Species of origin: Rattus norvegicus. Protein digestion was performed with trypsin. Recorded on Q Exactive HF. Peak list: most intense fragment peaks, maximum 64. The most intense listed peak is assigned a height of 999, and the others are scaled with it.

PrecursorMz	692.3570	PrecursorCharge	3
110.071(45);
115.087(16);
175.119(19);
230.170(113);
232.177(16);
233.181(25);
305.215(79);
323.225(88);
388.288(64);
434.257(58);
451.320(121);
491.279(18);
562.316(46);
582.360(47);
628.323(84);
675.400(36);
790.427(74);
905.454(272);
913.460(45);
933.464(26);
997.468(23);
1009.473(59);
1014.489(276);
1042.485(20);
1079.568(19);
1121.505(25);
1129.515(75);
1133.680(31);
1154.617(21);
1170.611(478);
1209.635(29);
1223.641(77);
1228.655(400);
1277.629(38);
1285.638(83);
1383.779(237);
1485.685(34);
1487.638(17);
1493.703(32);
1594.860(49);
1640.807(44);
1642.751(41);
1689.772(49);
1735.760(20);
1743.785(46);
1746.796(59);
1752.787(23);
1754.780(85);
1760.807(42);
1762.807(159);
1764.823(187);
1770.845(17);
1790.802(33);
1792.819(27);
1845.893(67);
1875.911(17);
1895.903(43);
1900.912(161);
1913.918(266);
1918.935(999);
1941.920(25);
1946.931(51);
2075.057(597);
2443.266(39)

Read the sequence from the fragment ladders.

The precursor, m/z 692.3570 with charge state 3+, has neutral mass 2074.049 Da.

y series read C-terminus first; origin at water plus a proton (19.018):
y1 451.320: +432.302 = K(+304.21)
y2 582.360: +131.040 = M
y? 913.460: +331.100 = a gap of unknown composition
y? 1170.611: +257.151 = a gap (could be R + T, in either order)
y? 1285.638: +115.027 = D
The gap from the last y ion to the whole peptide (MH+) is 789.42, which corresponds to a gap of unknown composition

In the b series, reading runs from the N-terminus and begins at a proton (1.007):
b1 434.257: +433.250 = E with the terminal +304.21
b2 491.279: +57.022 = G
b3 562.316: +71.037 = A
b4 675.400: +113.084 = L/I
b5 790.427: +115.027 = D
b6 905.454: +115.027 = D
b? 1277.629: +372.175 = maybe W + W
b? 1493.703: +216.074 = a gap (could be D + T, or E + S, in either order)
Mass difference, last b ion to MH+ minus H2O: 563.34 = a gap (could be K(+304.21) + M, in either order)

The complement of y 913.460 lies 115.03 from b 1277.629: D

That gives [+304.2071]-EGALDD{257.151}D{216.074}MK[+304.2071]; these steps do not settle the rest. Each L may be isoleucine.

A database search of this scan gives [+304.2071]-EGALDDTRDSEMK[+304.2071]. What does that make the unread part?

TR accounts for the 257.151 gap (calc. 257.149).
SE accounts for the 216.074 gap (calc. 216.075).
Its calculated mass is 2074.050 Da, and the precursor gives 2074.049.

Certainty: high, 99%
Identified fragments:
  305.215 whole tag
  434.257 b1
  451.320 y1
  491.279 b2
  562.316 b3
  582.360 y2
  675.400 b4
  790.427 b5
  905.454 b6
  913.460 y5
  1170.611 y7
  1277.629 b9
  1285.638 y8
  1493.703 b11
  2075.057 prec